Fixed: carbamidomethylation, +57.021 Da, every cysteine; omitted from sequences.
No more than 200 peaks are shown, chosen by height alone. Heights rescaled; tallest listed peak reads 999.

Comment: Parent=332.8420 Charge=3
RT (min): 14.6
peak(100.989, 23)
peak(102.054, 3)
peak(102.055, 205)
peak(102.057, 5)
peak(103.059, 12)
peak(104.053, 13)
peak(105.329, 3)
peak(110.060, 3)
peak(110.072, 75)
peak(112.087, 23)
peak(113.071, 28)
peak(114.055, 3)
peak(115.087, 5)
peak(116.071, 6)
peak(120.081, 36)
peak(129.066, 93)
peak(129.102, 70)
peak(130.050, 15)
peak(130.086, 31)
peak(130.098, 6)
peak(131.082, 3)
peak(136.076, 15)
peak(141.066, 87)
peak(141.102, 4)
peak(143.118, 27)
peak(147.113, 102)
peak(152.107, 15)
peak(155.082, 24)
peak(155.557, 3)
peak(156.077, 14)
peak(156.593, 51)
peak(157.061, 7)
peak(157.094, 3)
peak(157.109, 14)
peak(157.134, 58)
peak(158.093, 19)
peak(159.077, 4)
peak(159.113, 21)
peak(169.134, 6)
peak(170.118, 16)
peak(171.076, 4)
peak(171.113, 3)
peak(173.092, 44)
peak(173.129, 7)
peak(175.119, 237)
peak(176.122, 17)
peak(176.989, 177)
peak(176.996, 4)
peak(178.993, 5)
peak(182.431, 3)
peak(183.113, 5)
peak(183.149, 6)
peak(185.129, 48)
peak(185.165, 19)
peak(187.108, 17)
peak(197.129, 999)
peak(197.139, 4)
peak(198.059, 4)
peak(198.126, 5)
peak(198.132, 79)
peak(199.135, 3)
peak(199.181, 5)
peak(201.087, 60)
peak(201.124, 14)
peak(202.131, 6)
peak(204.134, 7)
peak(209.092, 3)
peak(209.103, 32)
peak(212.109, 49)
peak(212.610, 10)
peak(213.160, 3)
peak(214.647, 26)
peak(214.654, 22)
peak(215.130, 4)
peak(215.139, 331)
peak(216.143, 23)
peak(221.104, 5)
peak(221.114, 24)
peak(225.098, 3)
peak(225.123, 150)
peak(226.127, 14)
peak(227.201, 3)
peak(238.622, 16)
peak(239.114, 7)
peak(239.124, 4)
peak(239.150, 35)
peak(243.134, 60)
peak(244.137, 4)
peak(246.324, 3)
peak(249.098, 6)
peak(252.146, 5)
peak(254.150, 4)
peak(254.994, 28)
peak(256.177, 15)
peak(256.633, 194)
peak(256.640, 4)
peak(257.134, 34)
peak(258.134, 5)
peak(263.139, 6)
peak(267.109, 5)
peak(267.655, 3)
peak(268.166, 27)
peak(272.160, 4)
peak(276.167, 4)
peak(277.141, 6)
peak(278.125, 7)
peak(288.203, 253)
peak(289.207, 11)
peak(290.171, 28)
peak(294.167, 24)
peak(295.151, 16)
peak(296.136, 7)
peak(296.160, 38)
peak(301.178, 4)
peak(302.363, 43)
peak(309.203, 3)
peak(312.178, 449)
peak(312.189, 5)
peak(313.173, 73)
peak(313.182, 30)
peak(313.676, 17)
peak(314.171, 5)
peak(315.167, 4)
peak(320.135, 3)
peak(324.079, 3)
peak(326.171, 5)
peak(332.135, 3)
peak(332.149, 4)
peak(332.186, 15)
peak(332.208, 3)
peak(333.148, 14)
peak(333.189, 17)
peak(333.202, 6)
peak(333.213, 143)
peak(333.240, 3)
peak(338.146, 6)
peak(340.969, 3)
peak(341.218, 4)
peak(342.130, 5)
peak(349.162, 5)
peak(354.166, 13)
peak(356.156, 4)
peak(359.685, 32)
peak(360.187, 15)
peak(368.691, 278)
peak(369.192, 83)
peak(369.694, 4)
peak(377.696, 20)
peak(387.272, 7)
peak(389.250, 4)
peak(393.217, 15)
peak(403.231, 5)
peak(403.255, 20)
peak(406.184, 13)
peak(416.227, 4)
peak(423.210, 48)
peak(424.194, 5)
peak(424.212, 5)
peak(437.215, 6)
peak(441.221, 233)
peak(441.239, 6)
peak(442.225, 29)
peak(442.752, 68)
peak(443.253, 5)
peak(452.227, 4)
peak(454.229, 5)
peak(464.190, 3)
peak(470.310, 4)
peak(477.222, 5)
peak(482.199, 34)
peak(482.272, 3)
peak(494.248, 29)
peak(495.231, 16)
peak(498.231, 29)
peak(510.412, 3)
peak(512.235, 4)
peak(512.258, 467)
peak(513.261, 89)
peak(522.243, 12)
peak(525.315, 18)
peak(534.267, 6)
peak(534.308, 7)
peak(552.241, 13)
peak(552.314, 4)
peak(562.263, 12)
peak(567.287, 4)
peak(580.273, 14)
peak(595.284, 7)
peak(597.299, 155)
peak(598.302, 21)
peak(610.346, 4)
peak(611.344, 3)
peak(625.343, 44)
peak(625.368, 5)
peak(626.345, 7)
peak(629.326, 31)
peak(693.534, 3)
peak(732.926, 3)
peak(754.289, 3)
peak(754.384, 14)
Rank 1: ELELAQ[Deamidated]HR
Match confidence: very high, 99%
Formula: C42H69N13O15
Calculated mass: 995.5036 Da
Error: +0.6 ppm
Explained intensity: 51%
Backbone bonds with an ion: 6 of 7
Protein: ATP synthase subunit b (atpF, Q5ZR97)
Observed mass: 995.504 Da
Peaks accounted for:
512.258,y4
312.178,y2
215.139,a2
368.691,y6-H2O 2+
175.119,y1
441.221,y3
102.055,a1
256.633,y4 2+
225.123,b2-H2O
513.261,y4 isotope
369.192,y6-H2O 2+ isotope
110.072,H immonium
313.173,y5 2+
201.087,int AQ[Deamidated]
243.134,b2
157.134,int LA-CO
156.593,y2 2+
185.129,int LA
423.210,y3-H2O
625.343,y5
173.092,int AQ[Deamidated]-CO
296.160,int ELA-H2O
257.134,y4 2+ isotope
313.182,y2 isotope
494.248,y4-H2O
442.225,y3 isotope
221.114,y3 2+
294.167,y2-H2O
112.087,R-NH3 immonium
216.143,a2 isotope
377.696,y6 2+
158.093,y1-NH3
176.122,y1 isotope
313.676,y5 2+ isotope
495.231,y4-NH3
295.151,y2-NH3
157.109,y1-H2O
754.384,y6
226.127,b2-H2O isotope
354.166,b3-H2O
103.059,a1 isotope
626.345,y5 isotope
239.114,int Q[Deamidated]H-CO
338.146,int AQ[Deamidated]H
267.109,int Q[Deamidated]H
314.171,int ELA
424.194,y3-NH3
424.212,y3-H2O isotope
369.694,y6-H2O 2+ 2nd isotope
244.137,b2 isotope
157.094,y2 2+ isotope

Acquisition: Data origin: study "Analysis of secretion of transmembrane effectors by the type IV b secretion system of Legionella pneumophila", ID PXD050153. The sample originates from Legionella pneumophila. Digested with trypsin. Fragment spectra were generated by HCD and measured on Q Exactive.